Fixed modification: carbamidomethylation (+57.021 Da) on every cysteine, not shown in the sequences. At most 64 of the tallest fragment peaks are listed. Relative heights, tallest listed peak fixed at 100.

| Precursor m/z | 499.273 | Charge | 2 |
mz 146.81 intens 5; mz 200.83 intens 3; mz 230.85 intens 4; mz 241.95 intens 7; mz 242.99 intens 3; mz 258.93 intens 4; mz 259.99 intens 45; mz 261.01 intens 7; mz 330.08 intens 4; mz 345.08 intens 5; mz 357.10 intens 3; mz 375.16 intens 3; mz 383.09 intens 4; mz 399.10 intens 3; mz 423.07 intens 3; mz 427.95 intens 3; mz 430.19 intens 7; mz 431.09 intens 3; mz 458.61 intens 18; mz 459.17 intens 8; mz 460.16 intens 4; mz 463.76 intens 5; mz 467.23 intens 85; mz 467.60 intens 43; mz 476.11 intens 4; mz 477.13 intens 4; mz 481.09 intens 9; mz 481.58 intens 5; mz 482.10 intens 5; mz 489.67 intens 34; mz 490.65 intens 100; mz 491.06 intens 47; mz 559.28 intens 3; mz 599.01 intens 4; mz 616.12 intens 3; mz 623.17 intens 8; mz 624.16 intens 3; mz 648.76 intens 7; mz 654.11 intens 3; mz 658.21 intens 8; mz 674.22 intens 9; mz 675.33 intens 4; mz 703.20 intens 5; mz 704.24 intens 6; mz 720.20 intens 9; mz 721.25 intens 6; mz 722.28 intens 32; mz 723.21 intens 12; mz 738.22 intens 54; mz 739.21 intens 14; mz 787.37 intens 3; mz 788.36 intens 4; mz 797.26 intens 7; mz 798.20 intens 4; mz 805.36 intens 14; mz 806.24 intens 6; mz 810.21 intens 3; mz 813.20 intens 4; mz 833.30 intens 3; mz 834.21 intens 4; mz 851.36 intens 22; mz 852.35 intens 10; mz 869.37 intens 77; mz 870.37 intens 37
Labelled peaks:
259.99 → y2+
476.11 → y4+
623.17 → y5+
722.28 → y6+
869.37 → y7+
375.16 → b3+
738.22 → b6+
851.36 → b7+
459.17 → y4-NH3+
704.24 → y6-H2O+
357.10 → b3-H2O+
720.20 → b6-H2O+
833.30 → b7-H2O+
490.65 → parent-H2O++
491.06 → parent-NH3++
624.16 → y5+ isotope
723.21 → y6+ isotope
739.21 → b6+ isotope
870.37 → y7+ isotope
Peptide call: KFVM(ox)SELK, 99%
Chemical formula: C45H76N10O13S; Calculated mass: 996.5314 Da; Share of listed intensity explained: 56%; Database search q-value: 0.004; From protein: Small ribosomal subunit protein uS3 (rpsC, B5ZYU1); Residues: 41-48; Order not fixed by the main ion series: S5-E6

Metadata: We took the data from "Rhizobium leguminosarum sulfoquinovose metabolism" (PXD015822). Sample organism: Rhizobium cf. leguminosarum. The sample: material: whole cell lysate; treatment: sulfoquinovose. The protease here was trypsin. The fragmentation method was CID, and the measurements were made on LTQ Orbitrap Elite. Fragment masses are of low resolution, good to about 0.5 m/z.